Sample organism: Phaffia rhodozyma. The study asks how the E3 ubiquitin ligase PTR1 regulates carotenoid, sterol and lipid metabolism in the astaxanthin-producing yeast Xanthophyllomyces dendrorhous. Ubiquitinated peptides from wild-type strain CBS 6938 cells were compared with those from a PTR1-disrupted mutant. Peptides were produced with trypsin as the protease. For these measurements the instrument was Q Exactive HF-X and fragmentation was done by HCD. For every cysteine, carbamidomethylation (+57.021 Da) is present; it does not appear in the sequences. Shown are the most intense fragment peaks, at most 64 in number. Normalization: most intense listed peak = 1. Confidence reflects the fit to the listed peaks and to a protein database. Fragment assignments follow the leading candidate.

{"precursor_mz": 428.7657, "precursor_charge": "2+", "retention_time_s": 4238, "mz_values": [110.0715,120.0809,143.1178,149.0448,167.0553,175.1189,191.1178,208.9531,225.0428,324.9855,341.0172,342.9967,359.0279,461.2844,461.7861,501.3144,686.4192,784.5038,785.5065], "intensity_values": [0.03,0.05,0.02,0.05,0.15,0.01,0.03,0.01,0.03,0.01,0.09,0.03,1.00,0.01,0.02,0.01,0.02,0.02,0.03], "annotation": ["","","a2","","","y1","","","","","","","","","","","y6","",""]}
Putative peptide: GIGLELVR
Assignment confidence: highly likely, 90%
Other candidates: none
Elemental formula: C38H69N11O11 | Calculated monoisotopic mass: 855.5178 Da | Intensity explained: 3% | Cleavages seen: 2 of 7 | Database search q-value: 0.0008 | Protein: Predicted short chain-type dehydrogenase (A0A0F7SG31) | Position in protein: 12-19 | Precursor neutral mass: 855.517 Da | Stretches of unproven order: G1-I2, G3-V7